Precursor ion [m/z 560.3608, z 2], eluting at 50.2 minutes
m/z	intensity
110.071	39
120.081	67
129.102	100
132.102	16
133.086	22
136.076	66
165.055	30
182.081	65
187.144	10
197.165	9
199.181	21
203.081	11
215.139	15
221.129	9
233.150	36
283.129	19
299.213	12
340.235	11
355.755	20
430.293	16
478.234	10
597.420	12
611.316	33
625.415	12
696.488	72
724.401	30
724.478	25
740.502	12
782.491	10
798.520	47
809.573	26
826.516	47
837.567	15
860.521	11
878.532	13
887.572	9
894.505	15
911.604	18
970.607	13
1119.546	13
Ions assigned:
y1 +L: 132.10
y2 +T: 233.15
y7: 878.53
b6: 740.50
b7 +F: 887.57
y2-H2O: 215.14
y7-H2O: 860.52
b8-H2O: 970.61
immonium F: 120.08
Assignment: KLKKEIFTL 99%
Modified residues: none | Elemental formula: C54H94N12O13 | Theoretical neutral mass: 1118.7063 Da | Matched intensity: 18% | Cleavages seen: 4 of 8 | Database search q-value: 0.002 | Observed mass: 1118.707 Da

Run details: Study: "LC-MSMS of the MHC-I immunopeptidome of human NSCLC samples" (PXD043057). The sample material stems from Homo sapiens. Recorded for this sample: material: lung tumor tissue; clinical group: non-small cell lung carcinoma; extract: MHC class I immunoprecipitation (W6/32), eluted peptides. The peptides were not produced by a protease digestion step. Acquisition was done on orbitrap.